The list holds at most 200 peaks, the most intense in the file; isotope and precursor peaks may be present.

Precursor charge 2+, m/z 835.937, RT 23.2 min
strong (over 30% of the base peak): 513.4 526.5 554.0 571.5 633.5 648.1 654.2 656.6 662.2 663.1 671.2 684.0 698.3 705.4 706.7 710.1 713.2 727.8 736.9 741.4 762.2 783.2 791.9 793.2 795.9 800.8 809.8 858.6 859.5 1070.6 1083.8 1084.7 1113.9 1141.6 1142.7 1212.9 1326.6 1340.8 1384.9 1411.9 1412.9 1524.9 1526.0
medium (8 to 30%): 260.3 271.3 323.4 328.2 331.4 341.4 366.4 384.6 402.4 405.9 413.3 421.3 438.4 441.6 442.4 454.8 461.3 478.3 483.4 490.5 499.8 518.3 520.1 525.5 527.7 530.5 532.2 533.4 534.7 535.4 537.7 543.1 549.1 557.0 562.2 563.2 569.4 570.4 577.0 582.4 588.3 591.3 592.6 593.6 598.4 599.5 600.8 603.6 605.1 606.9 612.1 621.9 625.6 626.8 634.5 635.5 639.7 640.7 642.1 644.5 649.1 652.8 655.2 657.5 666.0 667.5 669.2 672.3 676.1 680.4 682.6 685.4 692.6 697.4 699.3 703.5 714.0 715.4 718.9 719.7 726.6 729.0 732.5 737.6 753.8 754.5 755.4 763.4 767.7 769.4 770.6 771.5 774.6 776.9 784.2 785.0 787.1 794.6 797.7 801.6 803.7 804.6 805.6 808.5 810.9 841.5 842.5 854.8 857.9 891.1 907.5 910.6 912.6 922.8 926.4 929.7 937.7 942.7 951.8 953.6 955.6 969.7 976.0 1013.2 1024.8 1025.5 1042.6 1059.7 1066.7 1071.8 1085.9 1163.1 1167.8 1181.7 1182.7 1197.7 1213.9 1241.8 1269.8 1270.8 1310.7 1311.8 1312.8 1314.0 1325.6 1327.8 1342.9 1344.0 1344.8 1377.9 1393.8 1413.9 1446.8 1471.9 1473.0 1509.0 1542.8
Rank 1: AQQMENRPSVQAALK
Chance of being right: 99%
Molecular formula: C69H119N23O23S | Monoisotopic mass: 1669.8570 Da | Taxon: Homo sapiens | Specificity: one end was not made by the enzyme | Residues whose order the peaks leave open: Q3-M4
Peak identities:
- y3, 331.4
- y4, 402.4
- y5, 530.5
- y9, 969.7
- y10, 1083.8
- y11, 1212.9
- y13, 1471.9
- y14++, 800.8
- b7, 858.6
- b8, 955.6
- b9, 1042.6
- b10, 1141.6
- b11, 1269.8
- b12, 1340.8
- b13, 1411.9
- b13++, 706.7
- b14, 1524.9
- b6-NH3, 685.4
- b7-NH3, 841.5
- b7-NH3 iso1, 842.5
- b7 iso1, 859.5
- b10 iso1, 1142.7
- y11 iso1, 1213.9
- b11 iso1, 1270.8
- b13 iso1, 1412.9
- y13 iso1, 1473.0
- b14 iso1, 1526.0

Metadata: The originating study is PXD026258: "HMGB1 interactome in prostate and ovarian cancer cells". Origin (species): Homo sapiens. The sample: material: cancer cells. The peptides come from proteins digested with trypsin. The measurements used LTQ Orbitrap Velos as the mass spectrometer and CID for fragmentation. Low-resolution MS/MS; allow 0.5 m/z on fragment masses.